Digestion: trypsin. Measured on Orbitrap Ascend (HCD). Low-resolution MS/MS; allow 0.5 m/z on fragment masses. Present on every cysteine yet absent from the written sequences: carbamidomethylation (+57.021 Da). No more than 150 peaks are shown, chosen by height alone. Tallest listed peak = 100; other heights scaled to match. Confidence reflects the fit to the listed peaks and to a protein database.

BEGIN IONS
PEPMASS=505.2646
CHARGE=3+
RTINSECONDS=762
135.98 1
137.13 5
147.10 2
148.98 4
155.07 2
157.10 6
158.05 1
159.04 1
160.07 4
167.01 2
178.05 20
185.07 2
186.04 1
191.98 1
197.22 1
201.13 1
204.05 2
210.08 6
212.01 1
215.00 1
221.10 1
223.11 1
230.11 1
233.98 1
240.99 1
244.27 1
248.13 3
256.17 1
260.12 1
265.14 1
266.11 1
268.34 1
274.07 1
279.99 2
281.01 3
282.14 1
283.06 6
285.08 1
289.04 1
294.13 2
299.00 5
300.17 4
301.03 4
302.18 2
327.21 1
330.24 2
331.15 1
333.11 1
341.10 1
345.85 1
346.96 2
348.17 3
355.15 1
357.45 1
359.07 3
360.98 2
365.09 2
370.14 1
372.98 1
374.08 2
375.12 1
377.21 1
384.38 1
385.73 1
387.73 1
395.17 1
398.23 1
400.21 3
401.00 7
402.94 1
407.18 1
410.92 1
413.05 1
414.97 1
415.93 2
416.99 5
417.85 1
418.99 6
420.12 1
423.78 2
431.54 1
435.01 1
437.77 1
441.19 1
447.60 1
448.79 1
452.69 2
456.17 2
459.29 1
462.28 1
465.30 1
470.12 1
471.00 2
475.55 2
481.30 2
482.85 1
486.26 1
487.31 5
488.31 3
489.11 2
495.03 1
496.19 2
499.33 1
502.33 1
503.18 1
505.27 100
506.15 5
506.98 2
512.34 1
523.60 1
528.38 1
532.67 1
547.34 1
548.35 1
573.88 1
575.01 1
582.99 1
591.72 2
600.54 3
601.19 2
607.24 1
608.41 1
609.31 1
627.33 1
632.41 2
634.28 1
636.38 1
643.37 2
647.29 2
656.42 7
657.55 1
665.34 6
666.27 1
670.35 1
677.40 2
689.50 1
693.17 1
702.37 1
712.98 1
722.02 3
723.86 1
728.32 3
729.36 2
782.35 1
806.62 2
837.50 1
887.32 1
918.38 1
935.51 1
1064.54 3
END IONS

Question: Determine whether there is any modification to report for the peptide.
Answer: Yes, it carries a heavy SILAC label on K4, a heavy SILAC label on K10 and a heavy SILAC label on K12.

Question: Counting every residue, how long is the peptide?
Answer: Length: 12 residues.

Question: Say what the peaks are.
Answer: y1 +K[+8.0142] at 155.07, y2 +Q at 283.06, y3++ +K[+8.0142] at 210.08, y5 +EE at 677.40, y8 +EEE at 1064.54, y9++ +K[+8.0142] at 601.19, y9+++ at 401.00, y10++ +E at 665.34, y11++ +L at 722.02, b2 +AL at 185.07, y10-H2O++ at 656.42, b2-H2O at 167.01, a2 at 157.10

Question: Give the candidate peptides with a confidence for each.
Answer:
1) ALEK[+8.0142]EEEEEK[+8.0142]QK[+8.0142] (very strong, 99%)

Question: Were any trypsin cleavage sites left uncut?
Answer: None present.